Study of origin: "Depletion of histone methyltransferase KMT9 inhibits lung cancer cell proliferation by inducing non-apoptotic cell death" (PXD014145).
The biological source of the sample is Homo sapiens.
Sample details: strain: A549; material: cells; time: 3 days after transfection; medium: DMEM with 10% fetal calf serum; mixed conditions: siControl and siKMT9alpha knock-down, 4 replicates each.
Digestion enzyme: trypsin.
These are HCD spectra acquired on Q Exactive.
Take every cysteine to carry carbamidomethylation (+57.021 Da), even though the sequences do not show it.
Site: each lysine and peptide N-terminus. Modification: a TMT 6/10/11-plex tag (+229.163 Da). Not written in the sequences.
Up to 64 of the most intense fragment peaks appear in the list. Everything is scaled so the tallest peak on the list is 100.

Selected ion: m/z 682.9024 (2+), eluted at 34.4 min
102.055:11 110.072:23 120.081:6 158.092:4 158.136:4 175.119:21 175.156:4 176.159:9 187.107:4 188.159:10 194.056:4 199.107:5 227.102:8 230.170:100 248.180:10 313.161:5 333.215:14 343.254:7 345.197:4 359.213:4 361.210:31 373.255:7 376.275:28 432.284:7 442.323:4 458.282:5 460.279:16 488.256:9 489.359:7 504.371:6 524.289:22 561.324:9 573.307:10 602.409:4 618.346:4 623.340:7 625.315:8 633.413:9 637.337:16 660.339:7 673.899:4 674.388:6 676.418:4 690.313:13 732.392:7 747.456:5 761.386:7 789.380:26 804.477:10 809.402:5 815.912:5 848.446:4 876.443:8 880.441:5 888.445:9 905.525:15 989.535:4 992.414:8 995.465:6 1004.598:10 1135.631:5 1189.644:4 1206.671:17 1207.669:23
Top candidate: MVTGNGSLK (99%)
Modified residues: only the fixed ones
Mass error: +0.2 ppm
Explained intensity: 44%
Bonds covered: 7 of 8
Protein match: DNA mismatch repair protein Msh6 (MSH6, P52701)
Protein positions: 303-311
Taxon: Homo sapiens
Measured neutral mass: 1363.790 Da
Peak identities: 230.170 tag ion, 361.210 b1, 376.275 y1, 460.279 b2, 905.525 y7, 333.215 a1, 804.477 y6, 1004.598 y8, 561.324 b3, 633.413 y4, 876.443 b7, 432.284 a2, 489.359 y2, 732.392 b5, 674.388 parent-NH3^2+, 747.456 y5, 989.535 b8, 848.446 a7, 618.346 b4, 673.899 parent-H2O^2+